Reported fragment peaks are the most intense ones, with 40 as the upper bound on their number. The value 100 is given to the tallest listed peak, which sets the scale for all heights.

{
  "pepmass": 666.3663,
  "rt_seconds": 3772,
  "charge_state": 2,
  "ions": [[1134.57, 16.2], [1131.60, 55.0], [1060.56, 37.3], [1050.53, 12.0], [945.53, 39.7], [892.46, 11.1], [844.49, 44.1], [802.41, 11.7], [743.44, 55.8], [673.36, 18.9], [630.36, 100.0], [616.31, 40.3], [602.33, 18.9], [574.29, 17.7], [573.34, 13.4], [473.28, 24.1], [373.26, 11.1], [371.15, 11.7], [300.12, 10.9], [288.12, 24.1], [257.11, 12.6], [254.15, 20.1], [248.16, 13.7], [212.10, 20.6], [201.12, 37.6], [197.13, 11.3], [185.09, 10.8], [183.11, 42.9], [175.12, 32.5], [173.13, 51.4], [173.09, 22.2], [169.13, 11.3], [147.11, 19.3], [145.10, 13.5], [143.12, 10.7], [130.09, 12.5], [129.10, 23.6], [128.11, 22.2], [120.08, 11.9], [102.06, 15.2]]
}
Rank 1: VTADTTLGAEVVR (confidence 0.90)
Modifications: none; Molecular formula: C56H98N16O21; Monoisotopic mass: 1330.7092 Da; Precursor mass error: +6.6 ppm; Explained intensity: 62%; Backbone bonds with an ion: 9 of 12; From protein: Uncharacterized protein (D9Q98_002867, A0A9D4TUC4)
Ions assigned: 102.06 imm. E; 145.10 TA-CO internal; 173.09 TA internal; 173.13 a2; 175.12 y1; 183.11 b2-H2O; 201.12 b2; 254.15 b3-H2O; 288.12 TAD internal; 373.26 y3; 573.34 y5; 630.36 y6; 743.44 y7; 844.49 y8; 945.53 y9; 1060.56 y10; 1131.60 y11

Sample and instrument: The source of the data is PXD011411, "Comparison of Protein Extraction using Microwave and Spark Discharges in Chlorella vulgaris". Source organism: Chlorella vulgaris. The study compares protein extraction from the green alga Chlorella vulgaris by classical microwave treatment and by a self-developed spark discharge (plasma), and looks at protein modifications to judge which method is gentler. Proteins were recovered from the supernatant and the pellet, processed either directly after treatment or after 2 h incubation on ice. Experimental condition: material: whole cells; treatment: spark discharge; extract: pellet; time: directly processed. The enzyme used for digestion was trypsin. How were the spectra acquired? On Q Exactive, using HCD.